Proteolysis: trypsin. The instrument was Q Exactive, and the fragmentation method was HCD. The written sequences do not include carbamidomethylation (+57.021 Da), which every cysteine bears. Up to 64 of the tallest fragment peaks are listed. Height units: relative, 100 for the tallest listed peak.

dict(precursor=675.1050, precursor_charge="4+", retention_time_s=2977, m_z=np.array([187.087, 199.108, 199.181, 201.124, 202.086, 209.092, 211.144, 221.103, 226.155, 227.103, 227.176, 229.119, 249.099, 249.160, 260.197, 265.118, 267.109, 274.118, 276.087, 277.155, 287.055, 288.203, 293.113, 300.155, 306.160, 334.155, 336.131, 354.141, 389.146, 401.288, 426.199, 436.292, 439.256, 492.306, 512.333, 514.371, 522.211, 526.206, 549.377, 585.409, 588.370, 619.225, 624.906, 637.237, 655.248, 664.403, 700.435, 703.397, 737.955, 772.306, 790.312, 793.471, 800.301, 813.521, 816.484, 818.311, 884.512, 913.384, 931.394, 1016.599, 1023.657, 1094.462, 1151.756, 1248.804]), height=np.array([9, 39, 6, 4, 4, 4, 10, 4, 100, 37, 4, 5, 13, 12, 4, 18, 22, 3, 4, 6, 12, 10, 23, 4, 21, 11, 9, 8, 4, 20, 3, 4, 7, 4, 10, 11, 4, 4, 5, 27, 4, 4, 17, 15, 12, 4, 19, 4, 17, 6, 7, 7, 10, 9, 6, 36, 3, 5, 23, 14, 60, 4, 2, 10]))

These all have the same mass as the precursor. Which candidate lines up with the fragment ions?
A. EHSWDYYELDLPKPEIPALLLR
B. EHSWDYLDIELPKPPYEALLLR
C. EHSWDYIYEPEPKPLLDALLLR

C fits best. The counts of b and y ions that match are 10 for A, 10 for B and 19 for C.

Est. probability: 0.99
Peak identities:
226.155 internal PK
1023.657 y(9)
199.108 internal EP-CO
227.103 internal EP
818.311 b(6)
585.409 y(5)
931.394 b(7)
293.113 internal YE
267.109 b(2)
401.288 y(3)
700.435 y(6)
265.118 internal YE-CO
624.906 y(11)++
737.955 y(13)++
637.237 b(5)-H2O
249.099 b(2)-H2O
655.248 b(5)
249.160 internal YI-CO
514.371 y(4)
512.333 y(9)++
288.203 y(2)
800.301 b(6)-H2O
211.144 internal PL
1248.804 y(11)
336.131 b(3)-H2O
813.521 y(7)
354.141 b(3)
790.312 a(6)
793.471 y(14)-H2O++
439.256 internal PLLD
277.155 internal YI
199.181 internal LL-CO
913.384 b(7)-H2O
549.377 internal PKPLL
229.119 internal LD
201.124 internal LD-CO
1094.462 b(8)
209.092 internal EP-H2O
436.292 internal PKPL
389.146 internal SWD
227.176 internal LL
300.155 internal LDA
522.211 b(4)-H2O
526.206 internal HSWD
664.403 internal PKPLLD
492.306 y(13)+++
274.118 internal SW
1151.756 y(10)